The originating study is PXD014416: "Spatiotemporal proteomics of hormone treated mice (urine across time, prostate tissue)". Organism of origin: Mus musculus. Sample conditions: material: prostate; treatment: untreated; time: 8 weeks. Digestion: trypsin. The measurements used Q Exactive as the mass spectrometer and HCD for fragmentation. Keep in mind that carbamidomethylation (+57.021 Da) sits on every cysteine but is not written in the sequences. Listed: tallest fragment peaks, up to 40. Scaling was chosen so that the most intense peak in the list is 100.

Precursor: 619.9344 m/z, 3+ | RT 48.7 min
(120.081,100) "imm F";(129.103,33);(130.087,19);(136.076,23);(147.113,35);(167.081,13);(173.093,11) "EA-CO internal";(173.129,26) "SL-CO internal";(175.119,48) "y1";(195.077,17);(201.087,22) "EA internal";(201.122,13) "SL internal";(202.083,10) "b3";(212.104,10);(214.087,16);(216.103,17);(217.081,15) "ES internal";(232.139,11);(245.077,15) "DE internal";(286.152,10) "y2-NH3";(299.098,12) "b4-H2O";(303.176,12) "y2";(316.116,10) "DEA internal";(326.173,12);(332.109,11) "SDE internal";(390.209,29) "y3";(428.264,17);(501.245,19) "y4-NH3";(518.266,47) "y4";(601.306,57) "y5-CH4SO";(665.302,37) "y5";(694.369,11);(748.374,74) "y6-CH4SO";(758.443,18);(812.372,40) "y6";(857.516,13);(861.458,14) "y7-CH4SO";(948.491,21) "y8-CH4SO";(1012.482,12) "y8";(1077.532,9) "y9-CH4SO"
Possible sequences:
1. GGSDEAAEESLFM(+15.99)QSQR - 99%
Formula: C74H116N22O32S; Theoretical neutral mass: 1856.7847 Da; Intensity explained: 72%; Backbone bonds with an ion: 8 of 16; Observed mass: 1856.781 Da; Residues whose order the peaks leave open: G1-S3, D4-E9, S10-L11